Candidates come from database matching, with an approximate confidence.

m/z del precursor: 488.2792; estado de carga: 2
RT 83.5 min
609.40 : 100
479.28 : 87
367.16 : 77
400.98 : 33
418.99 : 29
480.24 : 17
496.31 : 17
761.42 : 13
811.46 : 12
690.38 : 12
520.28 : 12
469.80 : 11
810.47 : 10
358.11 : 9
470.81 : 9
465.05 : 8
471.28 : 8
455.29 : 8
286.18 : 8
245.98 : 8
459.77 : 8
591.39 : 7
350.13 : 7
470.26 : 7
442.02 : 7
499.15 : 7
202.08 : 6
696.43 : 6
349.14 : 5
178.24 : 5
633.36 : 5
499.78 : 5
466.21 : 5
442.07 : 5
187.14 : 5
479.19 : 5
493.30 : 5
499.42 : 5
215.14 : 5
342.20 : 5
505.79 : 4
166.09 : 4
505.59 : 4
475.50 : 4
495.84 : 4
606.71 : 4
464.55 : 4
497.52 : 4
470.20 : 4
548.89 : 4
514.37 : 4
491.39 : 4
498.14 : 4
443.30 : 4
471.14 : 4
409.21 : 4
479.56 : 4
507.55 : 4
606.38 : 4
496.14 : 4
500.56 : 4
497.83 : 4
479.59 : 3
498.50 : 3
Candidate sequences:
  TIAPIISNF [99%]
Mods: none; Mass error: +0.2 ppm; Intensity explained: 55%; Cleavages seen: 6 of 8; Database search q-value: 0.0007; Order not shown by the fragments: T1-I2, P4-I5
Matched peaks:
mz,ion
166.09,y1 +F
367.16,y3 +SN
480.24,y4 +I
690.38,y6 +PI
761.42,y7 +A
215.14,b2 +TI
286.18,b3 +A
496.31,b5 +PI
609.40,b6 +I
696.43,b7 +S
810.47,b8 +N
350.13,y3-NH3
591.39,b6-H2O
187.14,a2
479.28,p-H2O(2+)
202.08,SN internal

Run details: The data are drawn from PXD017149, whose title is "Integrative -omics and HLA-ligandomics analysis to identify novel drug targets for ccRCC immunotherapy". The sample comes from Homo sapiens. A protease was not used on the sample before the peptides were measured. Run on LTQ Orbitrap, fragmented with CID.